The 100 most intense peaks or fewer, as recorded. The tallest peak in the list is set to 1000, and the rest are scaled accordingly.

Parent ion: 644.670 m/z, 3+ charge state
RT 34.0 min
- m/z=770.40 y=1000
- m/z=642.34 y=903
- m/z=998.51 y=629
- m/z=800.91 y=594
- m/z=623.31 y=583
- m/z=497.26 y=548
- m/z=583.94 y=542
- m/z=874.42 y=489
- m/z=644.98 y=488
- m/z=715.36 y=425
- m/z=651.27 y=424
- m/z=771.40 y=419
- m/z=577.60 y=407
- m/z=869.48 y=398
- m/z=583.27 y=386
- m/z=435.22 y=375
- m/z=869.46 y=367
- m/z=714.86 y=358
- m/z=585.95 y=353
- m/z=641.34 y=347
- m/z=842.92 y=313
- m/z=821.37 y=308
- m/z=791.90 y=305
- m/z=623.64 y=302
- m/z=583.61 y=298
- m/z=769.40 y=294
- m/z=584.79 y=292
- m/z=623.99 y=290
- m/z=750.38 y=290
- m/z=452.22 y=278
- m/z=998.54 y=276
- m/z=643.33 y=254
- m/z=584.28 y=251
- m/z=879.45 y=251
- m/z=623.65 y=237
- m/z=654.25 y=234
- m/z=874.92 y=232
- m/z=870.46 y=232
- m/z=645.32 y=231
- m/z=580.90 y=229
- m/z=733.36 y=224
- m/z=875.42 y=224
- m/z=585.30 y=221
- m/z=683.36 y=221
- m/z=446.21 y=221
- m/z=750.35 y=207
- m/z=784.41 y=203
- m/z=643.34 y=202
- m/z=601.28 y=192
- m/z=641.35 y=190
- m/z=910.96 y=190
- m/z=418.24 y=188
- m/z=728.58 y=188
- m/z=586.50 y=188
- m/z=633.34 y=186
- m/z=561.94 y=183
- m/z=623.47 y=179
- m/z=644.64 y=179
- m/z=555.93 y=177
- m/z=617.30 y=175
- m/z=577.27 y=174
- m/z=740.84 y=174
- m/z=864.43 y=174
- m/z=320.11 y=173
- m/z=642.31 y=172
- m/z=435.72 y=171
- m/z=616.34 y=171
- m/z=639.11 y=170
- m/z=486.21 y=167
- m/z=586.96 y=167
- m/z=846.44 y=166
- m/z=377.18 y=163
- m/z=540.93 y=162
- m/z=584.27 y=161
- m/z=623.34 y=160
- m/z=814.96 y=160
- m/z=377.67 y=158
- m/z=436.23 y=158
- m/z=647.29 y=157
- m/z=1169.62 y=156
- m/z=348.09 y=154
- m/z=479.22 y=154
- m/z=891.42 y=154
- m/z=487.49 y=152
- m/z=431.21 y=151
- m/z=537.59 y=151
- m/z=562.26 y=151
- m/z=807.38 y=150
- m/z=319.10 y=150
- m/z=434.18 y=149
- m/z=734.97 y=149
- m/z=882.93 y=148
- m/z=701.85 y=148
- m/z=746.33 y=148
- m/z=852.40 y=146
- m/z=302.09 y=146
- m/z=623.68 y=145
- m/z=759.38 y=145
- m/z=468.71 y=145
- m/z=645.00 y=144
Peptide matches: {"LAM[+15.9949]TAM[+15.9949]LGLEVQSHITGK": 0.50, "LAM[+15.9949]TAM[+15.9949]LGLEVQSHLTGK": 0.50}
These differ only by I and L, which have the same mass.
Neutral mass: 1930.988 Da
Fragment assignments (first sequence):
418.24	y4
435.22	y8²⁺
486.21	b5-H2O
583.27	y16³⁺
641.34	y12²⁺
642.34	y6
643.33	y6 13C
651.27	b6
715.36	y13²⁺
746.33	b7-H2O
750.38	y14²⁺
770.40	y7
771.40	y7 13C
800.91	y15²⁺
821.37	b8
852.40	y8-NH3
869.48	y8
870.46	y8 13C
874.42	y16²⁺
998.51	y9

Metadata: The analysed material came from Euglena gracilis. Conditions of this sample: strain: NIES-48; material: cells; treatment: aerobic; medium: nitrogen-free modified Cramer-Myers medium pH 3.5; extract: K-epsilon-GG ubiquitin remnant peptide enrichment; method: timsTOF HT, 60 min gradient, DDA. The digest was prepared with trypsin. MS2 resolution: low (0.5 m/z tolerance).